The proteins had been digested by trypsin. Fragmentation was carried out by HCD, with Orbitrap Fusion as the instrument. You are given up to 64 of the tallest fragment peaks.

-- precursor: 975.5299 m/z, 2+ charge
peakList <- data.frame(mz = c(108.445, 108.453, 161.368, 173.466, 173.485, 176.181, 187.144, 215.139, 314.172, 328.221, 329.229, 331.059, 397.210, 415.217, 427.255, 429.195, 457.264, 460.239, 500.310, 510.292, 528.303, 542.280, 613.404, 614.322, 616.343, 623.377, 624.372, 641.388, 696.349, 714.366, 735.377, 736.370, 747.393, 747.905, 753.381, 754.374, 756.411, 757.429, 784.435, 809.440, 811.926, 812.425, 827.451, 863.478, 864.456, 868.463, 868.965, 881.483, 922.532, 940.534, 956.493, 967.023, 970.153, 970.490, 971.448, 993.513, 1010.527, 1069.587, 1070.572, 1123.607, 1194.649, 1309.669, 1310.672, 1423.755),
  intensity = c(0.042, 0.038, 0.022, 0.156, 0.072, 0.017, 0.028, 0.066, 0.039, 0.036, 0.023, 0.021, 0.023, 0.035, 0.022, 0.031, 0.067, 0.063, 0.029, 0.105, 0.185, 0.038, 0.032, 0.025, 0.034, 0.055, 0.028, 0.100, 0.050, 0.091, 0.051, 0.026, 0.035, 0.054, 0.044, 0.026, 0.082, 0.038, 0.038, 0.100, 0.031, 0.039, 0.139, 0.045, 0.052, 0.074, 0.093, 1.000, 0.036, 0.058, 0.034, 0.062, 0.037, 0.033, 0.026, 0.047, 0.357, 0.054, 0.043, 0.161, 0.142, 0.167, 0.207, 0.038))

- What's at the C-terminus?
  The residue is lysine (K).

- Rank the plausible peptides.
  TLLEAIDAIEPPARPTDK
Estimated probability: 99%
Lower-ranked matches: none

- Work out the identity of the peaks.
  {"a2": 187.14, "b2": 215.14, "int. LEA": 314.17, "b3": 328.22, "int. LLEA": 427.26, "int. EAID": 429.20, "b4": 457.26, "y4": 460.24, "a5": 500.31, "b5-H2O": 510.29, "b5": 528.30, "y5": 616.34, "b6-H2O": 623.38, "b6": 641.39, "y14++": 747.39, "b7": 756.41, "y7": 784.44, "b8-H2O": 809.44, "y15++": 811.93, "y15++ iso1": 812.43, "b8": 827.45, "y8-H2O": 863.48, "y8-NH3": 864.46, "y16++": 868.46, "y16++ iso1": 868.97, "y8": 881.48, "b9-H2O": 922.53, "b9": 940.53, "prec-NH3++": 967.02, "y9-NH3": 993.51, "y9": 1010.53, "b10": 1069.59, "y10": 1123.61, "y11": 1194.65, "y12": 1309.67, "y12 iso1": 1310.67}

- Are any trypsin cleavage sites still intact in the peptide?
  The peptide contains none.